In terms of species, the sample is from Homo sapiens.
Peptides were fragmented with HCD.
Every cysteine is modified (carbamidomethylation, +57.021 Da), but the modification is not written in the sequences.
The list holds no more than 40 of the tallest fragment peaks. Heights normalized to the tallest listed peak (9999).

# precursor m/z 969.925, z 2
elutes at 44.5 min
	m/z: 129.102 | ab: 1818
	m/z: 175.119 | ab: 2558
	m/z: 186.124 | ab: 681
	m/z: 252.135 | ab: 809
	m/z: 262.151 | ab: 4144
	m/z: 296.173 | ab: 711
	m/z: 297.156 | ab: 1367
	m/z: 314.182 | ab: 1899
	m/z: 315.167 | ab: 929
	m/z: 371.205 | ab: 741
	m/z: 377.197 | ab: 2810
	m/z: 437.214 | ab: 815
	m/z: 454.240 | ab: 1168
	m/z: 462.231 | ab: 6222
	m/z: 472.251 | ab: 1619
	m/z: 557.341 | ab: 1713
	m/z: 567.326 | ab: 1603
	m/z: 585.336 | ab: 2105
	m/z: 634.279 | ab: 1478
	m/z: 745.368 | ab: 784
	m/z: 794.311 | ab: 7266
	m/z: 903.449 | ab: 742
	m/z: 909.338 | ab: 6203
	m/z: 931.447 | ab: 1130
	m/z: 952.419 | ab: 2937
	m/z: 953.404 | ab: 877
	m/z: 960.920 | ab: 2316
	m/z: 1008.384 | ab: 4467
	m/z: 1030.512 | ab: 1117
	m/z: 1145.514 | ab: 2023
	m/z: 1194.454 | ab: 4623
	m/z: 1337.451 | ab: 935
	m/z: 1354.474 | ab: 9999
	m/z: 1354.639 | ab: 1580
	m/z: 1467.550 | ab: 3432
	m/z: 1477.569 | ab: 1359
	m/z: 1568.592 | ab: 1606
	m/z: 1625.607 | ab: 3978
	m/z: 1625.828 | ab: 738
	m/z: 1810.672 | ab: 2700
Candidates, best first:
1) KGQGTICWVDCGDAESR, very strong
Mods: only the fixed ones | Formula: C78H123N25O29S2 | Monoisotopic mass: 1937.8360 Da | Explained intensity: 50% | Backbone bonds with an ion: 13 of 16 | Protein match: Protein disulfide-isomerase A5 (PDIA5, Q14554) | Protein positions: 75-91 | Organism: Homo sapiens | Observed mass: 1937.835 Da | Stretches of unproven order: K1-G2, G12-D13, A14-E15
Peak assignments:
	m/z: 129.102 | ab: 1818 | ion: unassigned
	m/z: 175.119 | ab: 2558 | ion: y1
	m/z: 186.124 | ab: 681 | ion: b2
	m/z: 252.135 | ab: 809 | ion: unassigned
	m/z: 262.151 | ab: 4144 | ion: y2
	m/z: 296.173 | ab: 711 | ion: b3-H2O
	m/z: 297.156 | ab: 1367 | ion: b3-NH3
	m/z: 314.182 | ab: 1899 | ion: b3
	m/z: 315.167 | ab: 929 | ion: unassigned
	m/z: 371.205 | ab: 741 | ion: b4
	m/z: 377.197 | ab: 2810 | ion: unassigned
	m/z: 437.214 | ab: 815 | ion: unassigned
	m/z: 454.240 | ab: 1168 | ion: b5-H2O
	m/z: 462.231 | ab: 6222 | ion: y4
	m/z: 472.251 | ab: 1619 | ion: b5
	m/z: 557.341 | ab: 1713 | ion: a6
	m/z: 567.326 | ab: 1603 | ion: b6-H2O
	m/z: 585.336 | ab: 2105 | ion: b6
	m/z: 634.279 | ab: 1478 | ion: y6
	m/z: 745.368 | ab: 784 | ion: b7
	m/z: 794.311 | ab: 7266 | ion: y7
	m/z: 903.449 | ab: 742 | ion: a8
	m/z: 909.338 | ab: 6203 | ion: y8
	m/z: 931.447 | ab: 1130 | ion: b8
	m/z: 952.419 | ab: 2937 | ion: unassigned
	m/z: 953.404 | ab: 877 | ion: unassigned
	m/z: 960.920 | ab: 2316 | ion: precursor-H2O²⁺
	m/z: 1008.384 | ab: 4467 | ion: unassigned
	m/z: 1030.512 | ab: 1117 | ion: b9
	m/z: 1145.514 | ab: 2023 | ion: unassigned
	m/z: 1194.454 | ab: 4623 | ion: unassigned
	m/z: 1337.451 | ab: 935 | ion: unassigned
	m/z: 1354.474 | ab: 9999 | ion: unassigned
	m/z: 1354.639 | ab: 1580 | ion: unassigned
	m/z: 1467.550 | ab: 3432 | ion: unassigned
	m/z: 1477.569 | ab: 1359 | ion: unassigned
	m/z: 1568.592 | ab: 1606 | ion: unassigned
	m/z: 1625.607 | ab: 3978 | ion: unassigned
	m/z: 1625.828 | ab: 738 | ion: unassigned
	m/z: 1810.672 | ab: 2700 | ion: unassigned